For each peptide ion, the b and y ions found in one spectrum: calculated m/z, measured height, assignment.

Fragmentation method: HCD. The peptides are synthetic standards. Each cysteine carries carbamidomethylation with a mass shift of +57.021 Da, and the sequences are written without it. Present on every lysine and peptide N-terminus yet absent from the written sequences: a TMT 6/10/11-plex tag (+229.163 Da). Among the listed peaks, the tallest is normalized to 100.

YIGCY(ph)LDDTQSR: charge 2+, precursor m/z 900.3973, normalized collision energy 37
175.119  31.01 = y1
262.151  13.00 = y2
390.210  10.00 = y3
393.234  100.00 = b1
491.257  93.99 = y4
506.318  43.99 = b2
563.339  16.00 = b3
606.284  54.00 = y5
704.284  2.00 = y11++
721.311  7.00 = y6
723.370  14.00 = b4
834.395  4.00 = y7
966.399  13.00 = b5
1077.425  3.00 = y8
1079.483  6.00 = b6
1194.510  12.00 = b7
1237.455  2.00 = y9
1294.477  18.01 = y10
1309.537  15.00 = b8
1407.561  9.00 = y11
1625.676  5.00 = b11

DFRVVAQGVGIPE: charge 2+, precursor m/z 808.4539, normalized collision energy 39
148.060  3.00 = y1
245.113  100.00 = y2
345.197  11.00 = b1
459.274  3.00 = b6++
492.266  2.00 = b2
523.303  11.00 = b7++
551.814  33.01 = b8++
601.348  16.00 = b9++
629.859  50.00 = b10++
648.367  3.00 = b3
686.401  3.00 = b11++
846.503  1.00 = b5
917.541  2.00 = b6
1045.599  1.00 = b7
1102.621  5.00 = b8
1201.689  1.00 = b9
1258.711  10.00 = b10
1271.711  2.00 = y12

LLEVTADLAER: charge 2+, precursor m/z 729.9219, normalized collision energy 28
175.119  33.33 = y1
343.254  39.58 = b1
375.199  4.17 = y3
456.338  20.84 = b2
488.283  100.00 = y4
585.381  25.00 = b3
603.310  4.17 = y5
674.347  6.25 = y6
684.449  18.75 = b4
775.394  12.50 = y7
785.497  6.25 = b5
856.534  4.17 = b6
874.463  16.66 = y8
971.561  70.85 = b7
1003.505  16.66 = y9
1084.645  8.33 = b8
1116.589  29.17 = y10
1155.682  6.25 = b9
1284.725  16.66 = b10

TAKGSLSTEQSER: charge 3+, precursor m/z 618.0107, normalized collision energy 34
175.119  100.00 = y1
304.162  3.00 = y2
331.218  18.01 = b1
391.194  7.00 = y3
402.255  8.00 = b2
452.287  29.00 = b5++
508.829  18.01 = b6++
519.252  29.00 = y4
552.345  25.00 = b7++
602.869  28.00 = b8++
648.295  6.00 = y5
667.390  43.99 = b9++
725.889  9.00 = y11++
731.419  17.00 = b10++
749.342  11.00 = y6
761.407  22.00 = y12++
774.935  9.00 = b11++
836.374  22.00 = y7
839.457  31.01 = b12++
949.458  13.00 = y8
1036.491  10.00 = y9
1093.512  31.01 = y10

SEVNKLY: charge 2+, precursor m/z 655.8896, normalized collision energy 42
317.202  37.99 = b1
446.245  100.00 = b2
508.811  54.00 = b5++
545.313  43.99 = b3
565.353  18.99 = b6++
652.423  17.00 = y3
659.356  43.99 = b4
766.466  29.00 = y4
865.534  15.00 = y5
994.577  10.00 = y6

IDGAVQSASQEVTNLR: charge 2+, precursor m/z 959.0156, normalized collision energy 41
175.119  100.00 = y1
288.203  17.00 = y2
343.254  43.99 = b1
402.246  18.01 = y3
458.281  96.00 = b2
503.294  16.00 = y4
515.303  45.00 = b3
586.340  99.02 = b4
602.362  32.01 = y5
685.408  60.01 = b5
731.405  12.00 = y6
813.467  36.01 = b6
859.463  6.00 = y7
900.499  18.99 = b7
946.495  10.00 = y8
971.536  13.00 = b8
1017.532  11.00 = y9
1058.568  7.00 = b9
1104.564  16.00 = y10
1186.627  6.00 = b10
1232.623  11.00 = y11
1315.669  5.00 = b11
1331.691  7.00 = y12
1402.729  4.00 = y13
1414.738  3.00 = b12
1459.750  34.01 = y14
1574.777  9.00 = y15